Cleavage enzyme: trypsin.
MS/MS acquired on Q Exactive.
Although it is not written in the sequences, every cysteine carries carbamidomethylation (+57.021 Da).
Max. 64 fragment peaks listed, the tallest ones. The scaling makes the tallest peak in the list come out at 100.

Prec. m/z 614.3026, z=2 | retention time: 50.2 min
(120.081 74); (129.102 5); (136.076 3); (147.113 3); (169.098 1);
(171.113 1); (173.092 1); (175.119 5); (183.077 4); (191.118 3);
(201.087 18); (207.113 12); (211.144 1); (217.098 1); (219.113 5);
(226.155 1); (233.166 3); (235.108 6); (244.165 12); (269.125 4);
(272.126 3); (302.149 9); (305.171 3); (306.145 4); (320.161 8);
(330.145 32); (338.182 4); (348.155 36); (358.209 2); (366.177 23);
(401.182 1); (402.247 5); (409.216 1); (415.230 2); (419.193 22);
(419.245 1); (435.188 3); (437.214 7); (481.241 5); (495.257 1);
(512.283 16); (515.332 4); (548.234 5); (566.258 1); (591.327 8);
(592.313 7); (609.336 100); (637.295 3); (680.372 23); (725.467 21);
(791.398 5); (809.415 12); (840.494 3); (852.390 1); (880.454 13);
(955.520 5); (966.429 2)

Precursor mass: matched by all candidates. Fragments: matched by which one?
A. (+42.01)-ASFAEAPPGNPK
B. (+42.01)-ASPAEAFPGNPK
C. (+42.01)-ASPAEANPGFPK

Chosen: A ((+42.01)-ASFAEAPPGNPK).

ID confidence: 0.99
Ion assignments: 120.08 [Imm-F] | 129.10 [y1-H2O] | 147.11 [y1] | 169.10 [int(AP)] | 173.09 [a2] | 183.08 [b2-H2O] | 191.12 [int(FA-CO)] | 201.09 [b2] | 207.11 [int(SF-CO)] | 217.10 [int(SF-H2O)] | 219.11 [int(FA)] | 226.16 [y2-H2O] | 235.11 [int(SF)] | 244.17 [y2] | 269.13 [int(PGN)] | 272.13 [int(AEA)] | 305.17 [y6++] | 306.15 [int(SFA)] | 320.16 [a3] | 330.15 [b3-H2O] | 348.16 [b3] | 358.21 [y3] | 366.18 [int(PPGN)] | 401.18 [b4-H2O] | 415.23 [y4] | 419.19 [b4] | 435.19 [int(SFAE)] | 495.26 [y5-NH3] | 512.28 [y5] | 548.23 [b5] | 592.31 [y6-NH3] | 609.34 [y6] | 680.37 [y7] | 791.40 [y8-H2O] | 809.42 [y8] | 852.39 [b9-H2O] | 880.45 [y9] | 966.43 [b10-H2O]